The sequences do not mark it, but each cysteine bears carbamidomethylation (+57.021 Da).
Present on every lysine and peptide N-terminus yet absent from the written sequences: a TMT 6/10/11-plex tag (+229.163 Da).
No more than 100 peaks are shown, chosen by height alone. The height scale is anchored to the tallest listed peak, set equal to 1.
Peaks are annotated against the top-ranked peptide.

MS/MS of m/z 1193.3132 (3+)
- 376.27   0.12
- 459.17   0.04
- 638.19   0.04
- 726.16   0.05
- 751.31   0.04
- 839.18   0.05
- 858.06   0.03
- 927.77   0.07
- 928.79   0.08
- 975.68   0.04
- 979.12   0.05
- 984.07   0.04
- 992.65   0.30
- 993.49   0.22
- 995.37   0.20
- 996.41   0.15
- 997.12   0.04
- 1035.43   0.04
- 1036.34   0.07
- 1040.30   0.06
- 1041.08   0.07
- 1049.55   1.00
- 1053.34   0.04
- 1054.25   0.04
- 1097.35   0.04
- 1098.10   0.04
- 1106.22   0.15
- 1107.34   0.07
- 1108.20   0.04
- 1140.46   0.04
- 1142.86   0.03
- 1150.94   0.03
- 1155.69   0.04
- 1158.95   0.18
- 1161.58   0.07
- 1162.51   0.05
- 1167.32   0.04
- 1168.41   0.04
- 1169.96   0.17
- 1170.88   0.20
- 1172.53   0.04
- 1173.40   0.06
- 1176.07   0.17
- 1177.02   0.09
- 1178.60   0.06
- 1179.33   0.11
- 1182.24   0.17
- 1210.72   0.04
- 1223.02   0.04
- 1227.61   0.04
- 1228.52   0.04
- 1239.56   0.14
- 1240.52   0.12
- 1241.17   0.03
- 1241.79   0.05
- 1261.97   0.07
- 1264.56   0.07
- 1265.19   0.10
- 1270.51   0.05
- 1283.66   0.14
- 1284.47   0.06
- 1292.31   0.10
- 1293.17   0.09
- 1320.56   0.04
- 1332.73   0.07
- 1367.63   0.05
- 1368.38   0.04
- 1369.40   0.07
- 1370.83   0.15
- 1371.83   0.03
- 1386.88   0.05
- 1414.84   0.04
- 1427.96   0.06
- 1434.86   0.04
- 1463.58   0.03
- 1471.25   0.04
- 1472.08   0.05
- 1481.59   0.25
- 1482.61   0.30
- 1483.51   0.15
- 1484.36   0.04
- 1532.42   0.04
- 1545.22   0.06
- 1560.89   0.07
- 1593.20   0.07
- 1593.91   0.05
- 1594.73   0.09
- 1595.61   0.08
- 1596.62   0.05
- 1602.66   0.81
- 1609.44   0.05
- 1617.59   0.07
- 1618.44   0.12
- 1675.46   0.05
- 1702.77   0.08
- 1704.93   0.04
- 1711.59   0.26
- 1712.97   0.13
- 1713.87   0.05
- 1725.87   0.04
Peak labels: 638.19 [y(3)], 751.31 [y(4)], 995.37 [y(6)], 1270.51 [y(9)], 1481.59 [y(11)], 1594.73 [y(12)], 1169.96 [y(16)++], 1227.61 [y(17)++], 459.17 [b(2)], 726.16 [b(5)], 1053.34 [b(8)], 1239.56 [b(10)], 1725.87 [b(12)], 992.65 [b(14)++], 1049.55 [b(15)++], 1292.31 [b(20)++], 1035.43 [b(8)-H2O], 376.27 [y(1) or y(4)++], 1283.66 [b(20)-NH3++ or b(20)-H2O++], 996.41 [y(6) 13C], 1240.52 [b(10) 13C], 1595.61 [y(12) 13C]
Sequence: DNGPLITLADEKEELPNSSTPFLFDK
Match confidence: very high, 99%
Mods: only the fixed ones | Elemental formula: C153[13C]12H260N33[15N]3O51 | Calculated mass: 3576.9172 Da | Precursor error: +0.2 ppm | Backbone bonds with an ion: 12 of 25 | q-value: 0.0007 | Protein match: Neurobeachin (Nbea, Q9EPN1) | Protein's organism: Mus musculus | Neutral mass: 3576.918 Da | Residues whose order the peaks leave open: D1-N2, G3-L5, I6-L8, E11-K12, P16-N17, S18-T20, P21-F22, F24-K26

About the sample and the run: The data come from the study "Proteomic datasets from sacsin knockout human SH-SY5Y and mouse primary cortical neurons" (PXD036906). Taxon: Mus musculus. Digestion was done with trypsin. The data were collected using CID fragmentation. The fragment scans are low resolution (about ±0.5 m/z).